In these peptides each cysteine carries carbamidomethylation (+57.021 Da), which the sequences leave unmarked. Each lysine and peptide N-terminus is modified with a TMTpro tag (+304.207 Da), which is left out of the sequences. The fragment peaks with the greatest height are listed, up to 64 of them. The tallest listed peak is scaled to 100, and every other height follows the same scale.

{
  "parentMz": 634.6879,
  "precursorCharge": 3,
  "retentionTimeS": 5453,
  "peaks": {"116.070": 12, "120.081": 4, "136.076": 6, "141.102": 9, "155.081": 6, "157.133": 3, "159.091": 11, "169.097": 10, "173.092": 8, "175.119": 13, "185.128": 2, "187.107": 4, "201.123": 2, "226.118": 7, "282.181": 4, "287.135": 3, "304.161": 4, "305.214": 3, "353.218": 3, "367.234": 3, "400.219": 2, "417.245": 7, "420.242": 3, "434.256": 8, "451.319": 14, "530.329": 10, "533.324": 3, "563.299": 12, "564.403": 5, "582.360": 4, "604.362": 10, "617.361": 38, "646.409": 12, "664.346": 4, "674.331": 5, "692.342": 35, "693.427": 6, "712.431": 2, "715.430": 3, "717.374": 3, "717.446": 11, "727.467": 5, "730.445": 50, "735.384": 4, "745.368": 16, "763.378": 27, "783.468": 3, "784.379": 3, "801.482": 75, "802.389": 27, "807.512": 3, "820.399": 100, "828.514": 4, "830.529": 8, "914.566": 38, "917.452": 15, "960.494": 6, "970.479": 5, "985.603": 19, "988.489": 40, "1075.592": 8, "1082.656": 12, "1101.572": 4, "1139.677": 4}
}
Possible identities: {"EEEAGPALALSLIER": 0.99}
Modified residues: only the fixed ones; Monoisotopic mass: 1901.0430 Da; Precursor error: -0.6 ppm; Share of listed intensity explained: 81%; Bond coverage: 14 of 14; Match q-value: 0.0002; Protein match: 1-phosphatidylinositol 4,5-bisphosphate phosphodiesterase delta-1 (Plcd1, P10688); Position in protein: 243-257; Precursor neutral mass: 1901.042 Da; Stretches of unproven order: none
Assignments: int(PA-CO) (141.102) | int(GP) (155.081) | int(AL-CO) (157.133) | int(PA) (169.097) | y1+ (175.119) | int(AL) (185.128) | int(LS) (201.123) | int(AGP) (226.118) | int(PAL) (282.181) | y2-NH3+ (287.135) | y2+ (304.161) | cleaved tag (305.214) | int(PALA) (353.218) | y3-NH3+ (400.219) | y3+ (417.245) | b1+ (434.256) | y4+ (530.329) | b2+ (563.299) | y5+ (617.361) | a3+ (664.346) | b3-H2O+ (674.331) | b3+ (692.342) | y6-H2O+ (712.431) | y6+ (730.445) | a4+ (735.384) | b4-H2O+ (745.368) | b4+ (763.378) | y7-H2O+ (783.468) | y7+ (801.482) | b5-H2O+ (802.389) | b5+ (820.399) | y8+ (914.566) | b6+ (917.452) | a7+ (960.494) | b7-H2O+ (970.479) | y9+ (985.603) | b7+ (988.489) | y10+ (1082.656) | b8+ (1101.572) | y11+ (1139.677)

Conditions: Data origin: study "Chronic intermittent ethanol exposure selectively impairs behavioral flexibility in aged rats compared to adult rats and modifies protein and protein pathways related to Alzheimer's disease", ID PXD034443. Taxonomy: Rattus norvegicus. Sample conditions: material: hippocampus; time: young adult (8 weeks old at start); tmt mix: ethanol gavage and water gavage rats; fraction: 17. The proteins underwent trypsin digestion. Run on Q Exactive HF.